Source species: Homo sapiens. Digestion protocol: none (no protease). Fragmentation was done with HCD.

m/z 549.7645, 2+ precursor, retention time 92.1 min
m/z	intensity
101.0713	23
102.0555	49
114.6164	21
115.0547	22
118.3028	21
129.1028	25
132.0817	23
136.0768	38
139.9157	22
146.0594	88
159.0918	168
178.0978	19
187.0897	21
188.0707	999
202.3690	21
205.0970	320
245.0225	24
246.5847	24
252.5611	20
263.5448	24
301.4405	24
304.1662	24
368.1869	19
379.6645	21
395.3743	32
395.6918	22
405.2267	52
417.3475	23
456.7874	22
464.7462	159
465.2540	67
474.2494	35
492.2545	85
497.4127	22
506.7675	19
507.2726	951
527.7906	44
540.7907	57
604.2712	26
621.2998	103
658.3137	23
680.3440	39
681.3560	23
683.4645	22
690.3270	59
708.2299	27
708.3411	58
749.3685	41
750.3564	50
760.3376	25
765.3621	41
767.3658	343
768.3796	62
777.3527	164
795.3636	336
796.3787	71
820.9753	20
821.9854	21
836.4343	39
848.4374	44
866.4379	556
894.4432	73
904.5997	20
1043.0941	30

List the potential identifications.
* RTFSESSVW 99%

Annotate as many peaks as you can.
866.4379 = a8, 767.3658 = a7, 795.3636 = b7, 205.0970 = y1, 159.0918 = immonium W, 777.3527 = b7-H2O, 621.2998 = b5, 492.2545 = b4, 894.4432 = b8, 690.3270 = b6-H2O, 708.3411 = b6, 405.2267 = b3, 102.0555 = immonium E, 474.2494 = b4-H2O, 604.2712 = b5-NH3, 304.1662 = y2

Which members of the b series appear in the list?
b3, b4, b5, b6, b7 and b8.

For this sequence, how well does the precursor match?
Error in ppm: +0.2 (calculated m/z 549.7644).

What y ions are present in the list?
y1 and y2.

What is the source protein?
ATP-binding cassette sub-family C member 4 (ABCC4, O15439), residues 652 to 660.